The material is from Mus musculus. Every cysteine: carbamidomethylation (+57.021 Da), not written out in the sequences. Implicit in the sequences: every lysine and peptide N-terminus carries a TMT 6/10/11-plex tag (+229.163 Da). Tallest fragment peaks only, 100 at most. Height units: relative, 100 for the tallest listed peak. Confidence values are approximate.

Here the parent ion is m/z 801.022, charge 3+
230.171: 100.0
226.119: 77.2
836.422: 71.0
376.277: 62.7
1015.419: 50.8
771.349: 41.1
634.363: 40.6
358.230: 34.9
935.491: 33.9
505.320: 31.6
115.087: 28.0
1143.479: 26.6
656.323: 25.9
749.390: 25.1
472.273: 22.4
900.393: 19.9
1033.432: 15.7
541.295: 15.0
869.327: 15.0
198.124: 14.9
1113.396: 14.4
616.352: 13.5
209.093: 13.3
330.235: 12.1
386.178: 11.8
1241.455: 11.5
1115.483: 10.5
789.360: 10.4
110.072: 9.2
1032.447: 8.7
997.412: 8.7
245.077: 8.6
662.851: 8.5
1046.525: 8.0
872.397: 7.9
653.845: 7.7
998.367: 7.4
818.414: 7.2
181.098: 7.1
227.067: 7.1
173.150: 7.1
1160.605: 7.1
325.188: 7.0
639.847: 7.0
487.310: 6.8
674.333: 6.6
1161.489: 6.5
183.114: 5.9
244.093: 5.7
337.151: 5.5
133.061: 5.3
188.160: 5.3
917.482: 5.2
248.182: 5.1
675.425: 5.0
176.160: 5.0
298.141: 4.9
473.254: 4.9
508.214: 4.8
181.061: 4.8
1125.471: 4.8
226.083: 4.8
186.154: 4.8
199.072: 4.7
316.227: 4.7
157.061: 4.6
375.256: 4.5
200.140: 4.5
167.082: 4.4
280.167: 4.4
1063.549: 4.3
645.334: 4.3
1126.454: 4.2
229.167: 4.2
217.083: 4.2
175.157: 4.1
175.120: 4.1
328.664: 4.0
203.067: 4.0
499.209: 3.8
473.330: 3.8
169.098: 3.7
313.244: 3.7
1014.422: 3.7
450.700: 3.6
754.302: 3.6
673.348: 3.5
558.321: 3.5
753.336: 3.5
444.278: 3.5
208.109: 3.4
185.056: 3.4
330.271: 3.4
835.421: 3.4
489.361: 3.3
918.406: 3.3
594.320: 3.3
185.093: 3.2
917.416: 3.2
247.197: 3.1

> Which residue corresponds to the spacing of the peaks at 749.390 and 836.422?
Observed difference: 87.032. Matching residue: serine (S). Residue mass: 87.032.

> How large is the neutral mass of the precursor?
With 1.00728 as the proton mass, (m/z − 1.00728) × 3 = 2400.044 Da.

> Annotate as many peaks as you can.
376.277 [y1] | 505.320 [y2] | 634.363 [y3] | 749.390 [y4] | 836.422 [y5] | 935.491 [y6] | 1063.549 [y7] | 1160.605 [y8] | 358.230 [b1] | 472.273 [b2] | 754.302 [b4] | 869.327 [b5] | 998.367 [b6] | 1113.396 [b7] | 1241.455 [b8] | 487.310 [y2-18] | 616.352 [y3-18] | 818.414 [y5-18] | 917.482 [y6-18] | 1046.525 [y7-17] | 541.295 [b3-98] | 656.323 [b4-98] | 771.349 [b5-98] | 900.393 [b6-98] | 1015.419 [b7-98] | 1143.479 [b8-98] | 330.235 [a1] | 444.278 [a2] | 185.056 [int. SD-18] | 198.124 [int. QP-28] | 203.067 [int. SD] | 217.083 [int. DE-28] | 226.119 [int. QP] | 227.067 [int. DE-18] | 244.093 [int. DQ] | 245.077 [int. DE] | 325.188 [int. PQV] | 230.171 [whole tag]

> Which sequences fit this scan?
QNS(ph)DDEDQPQVSDEEK
How sure: 0.99
Lower-ranked matches: none

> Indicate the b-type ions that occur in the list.
b1, b2, b4, b5, b6, b7 and b8.

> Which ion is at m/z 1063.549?
mz=1063.549; ion=y7; description=the last 7 residues (QVSDEEK), charge 1+

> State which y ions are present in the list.
y1, y2, y3, y4, y5, y6, y7 and y8.